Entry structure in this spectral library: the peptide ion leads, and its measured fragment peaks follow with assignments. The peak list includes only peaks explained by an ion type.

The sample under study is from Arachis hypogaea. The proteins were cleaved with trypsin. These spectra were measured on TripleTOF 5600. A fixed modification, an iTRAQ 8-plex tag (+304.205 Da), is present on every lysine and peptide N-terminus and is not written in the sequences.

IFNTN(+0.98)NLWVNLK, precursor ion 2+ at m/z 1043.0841
390.305	19	a1
418.298	100	b1
565.366	32	b2
661.391	23	b3-H2O
679.394	42	b3
695.398	24	y9-NH3^2
780.471	16	b4
895.494	43	b5
946.549	20	y5-NH3
963.593	21	y5
1009.524	46	b6
1034.589	33	p-NH3^2
1076.688	28	y6
1190.727	94	y7
1305.726	38	y8
1407.738	29	b9
Chance of being right: 0.95